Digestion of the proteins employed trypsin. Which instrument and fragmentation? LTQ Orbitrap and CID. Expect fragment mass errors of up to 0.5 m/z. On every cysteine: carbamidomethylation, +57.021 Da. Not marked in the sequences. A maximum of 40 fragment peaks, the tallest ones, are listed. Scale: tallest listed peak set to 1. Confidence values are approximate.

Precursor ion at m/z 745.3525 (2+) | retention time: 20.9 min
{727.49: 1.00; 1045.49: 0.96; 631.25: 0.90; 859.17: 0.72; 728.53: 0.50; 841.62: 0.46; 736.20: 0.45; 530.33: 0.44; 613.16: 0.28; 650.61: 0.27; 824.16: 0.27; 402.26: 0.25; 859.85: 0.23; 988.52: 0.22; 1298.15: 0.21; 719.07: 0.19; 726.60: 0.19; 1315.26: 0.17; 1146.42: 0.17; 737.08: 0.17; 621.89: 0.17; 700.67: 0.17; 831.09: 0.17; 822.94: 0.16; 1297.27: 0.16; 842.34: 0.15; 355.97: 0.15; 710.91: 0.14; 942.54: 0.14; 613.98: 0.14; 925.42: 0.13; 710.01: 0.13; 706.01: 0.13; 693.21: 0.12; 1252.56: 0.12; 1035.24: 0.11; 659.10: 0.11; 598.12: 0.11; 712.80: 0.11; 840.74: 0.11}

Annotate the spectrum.
402.26: y3+ +NLR; 530.33: y4+ +Q; 988.52: y8+; 1045.49: y9+ +G; 1146.42: y10+ +T; 613.16: b7-H2O+; 631.25: y5+ or b7+; 842.34: b9-NH3+ or y7-NH3+; 859.17: b9+ or y7+; 736.20: precursor-H2O++; 613.98: b7-H2O+ M+1

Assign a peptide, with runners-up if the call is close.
{"GDGNTGEDITQNLR": 0.99}

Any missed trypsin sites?
No site was missed.

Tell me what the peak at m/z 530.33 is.
The peak at m/z 530.33 is assigned to y4+, which represents the last 4 residues (QNLR), charge 1+.

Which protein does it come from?
DNA ligase (ligA, A0A2T5IMC0), residues 140 to 153.

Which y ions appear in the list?
y3, y4, y8, y9 and y10.